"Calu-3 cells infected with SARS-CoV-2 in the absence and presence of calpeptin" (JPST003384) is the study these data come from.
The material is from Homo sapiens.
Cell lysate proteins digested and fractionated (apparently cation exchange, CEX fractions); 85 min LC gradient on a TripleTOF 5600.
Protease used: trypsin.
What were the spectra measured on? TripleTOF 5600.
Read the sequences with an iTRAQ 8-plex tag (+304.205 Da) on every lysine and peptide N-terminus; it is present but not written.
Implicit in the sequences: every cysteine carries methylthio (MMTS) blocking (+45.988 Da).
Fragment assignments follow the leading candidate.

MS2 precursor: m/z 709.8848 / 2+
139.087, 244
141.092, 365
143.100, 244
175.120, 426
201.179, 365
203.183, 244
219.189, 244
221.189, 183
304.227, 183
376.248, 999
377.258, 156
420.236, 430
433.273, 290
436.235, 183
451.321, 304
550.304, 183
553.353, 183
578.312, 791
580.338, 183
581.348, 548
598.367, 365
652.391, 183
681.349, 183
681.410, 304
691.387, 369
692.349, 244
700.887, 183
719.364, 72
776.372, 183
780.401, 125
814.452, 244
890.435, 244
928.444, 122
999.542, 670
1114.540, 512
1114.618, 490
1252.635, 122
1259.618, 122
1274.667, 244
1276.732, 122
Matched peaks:
m/z 175.120: y1
m/z 814.452: y7
m/z 999.542: y9
m/z 420.236: b1
m/z 719.364: b4
m/z 776.372: b5
m/z 890.435: b6
m/z 1114.540: b8-NH3
m/z 700.887: p-H2O 2+
Candidate: DANNGNLQLR
Chance of being right: 99%
Calculated monoisotopic mass: 1417.7580 Da
Explained intensity: 25%
Backbone bonds with an ion: 6 of 9
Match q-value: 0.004
Protein match: Lupus La protein (SSB, P05455)
Neutral mass: 1417.755 Da